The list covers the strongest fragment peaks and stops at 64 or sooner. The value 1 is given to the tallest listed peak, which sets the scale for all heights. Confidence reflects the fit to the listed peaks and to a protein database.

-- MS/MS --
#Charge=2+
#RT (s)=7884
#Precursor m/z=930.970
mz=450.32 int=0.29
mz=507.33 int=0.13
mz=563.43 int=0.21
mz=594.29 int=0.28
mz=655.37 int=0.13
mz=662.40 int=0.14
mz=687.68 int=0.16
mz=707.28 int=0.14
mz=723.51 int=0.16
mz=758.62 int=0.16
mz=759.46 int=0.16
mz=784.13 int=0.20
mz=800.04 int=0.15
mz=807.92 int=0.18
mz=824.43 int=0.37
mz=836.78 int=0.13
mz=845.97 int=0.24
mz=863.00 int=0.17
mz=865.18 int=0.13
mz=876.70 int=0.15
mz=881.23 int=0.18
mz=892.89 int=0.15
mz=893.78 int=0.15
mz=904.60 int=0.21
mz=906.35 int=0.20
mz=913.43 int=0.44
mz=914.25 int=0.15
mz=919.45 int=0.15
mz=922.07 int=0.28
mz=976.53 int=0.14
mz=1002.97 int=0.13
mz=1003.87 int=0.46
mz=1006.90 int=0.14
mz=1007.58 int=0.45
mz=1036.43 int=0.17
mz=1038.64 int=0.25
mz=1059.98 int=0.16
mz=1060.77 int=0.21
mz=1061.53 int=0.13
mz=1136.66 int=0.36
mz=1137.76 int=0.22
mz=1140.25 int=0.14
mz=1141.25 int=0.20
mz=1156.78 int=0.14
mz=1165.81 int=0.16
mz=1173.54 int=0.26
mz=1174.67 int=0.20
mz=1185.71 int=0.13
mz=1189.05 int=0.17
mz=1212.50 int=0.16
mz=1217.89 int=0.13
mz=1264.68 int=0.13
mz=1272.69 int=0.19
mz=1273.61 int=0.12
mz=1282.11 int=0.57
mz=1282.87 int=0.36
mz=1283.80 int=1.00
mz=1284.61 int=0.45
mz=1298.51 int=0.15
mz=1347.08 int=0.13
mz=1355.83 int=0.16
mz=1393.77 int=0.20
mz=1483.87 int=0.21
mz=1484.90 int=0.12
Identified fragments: 450.32 [y4]; 563.43 [y5 +I]; 1007.58 [y9]; 1136.66 [y10 +E]; 1283.80 [y11 +F]; 1483.87 [y13 +SL]; 1185.71 [b10]; 1038.64 [b9-H2O]; 1393.77 [b12-H2O]; 922.07 [p-H2O 2+]; 1137.76 [y10 isotope]; 1284.61 [y11 isotope]; 1484.90 [y13 isotope]
Best match: LYTSLFEDSEIITMAK 99%
Calculated monoisotopic mass: 1859.9227 Da
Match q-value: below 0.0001
Species: Staphylococcus aureus
Measured neutral mass: 1859.925 Da
Residues the ladder does not order: L1-T3, S4-L5, D8-E10, T13-K16

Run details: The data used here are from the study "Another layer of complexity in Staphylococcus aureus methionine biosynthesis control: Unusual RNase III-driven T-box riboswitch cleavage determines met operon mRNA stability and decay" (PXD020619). Taxonomy: Staphylococcus aureus subsp. aureus str. Newman. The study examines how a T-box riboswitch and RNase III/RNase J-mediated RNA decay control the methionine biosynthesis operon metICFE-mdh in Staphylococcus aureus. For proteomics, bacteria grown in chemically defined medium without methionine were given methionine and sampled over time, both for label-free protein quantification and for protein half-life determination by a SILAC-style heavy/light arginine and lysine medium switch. Digestion was done with trypsin. MS/MS fragmentation: CID. Fragments were measured at unit resolution, so match them within 0.5 m/z.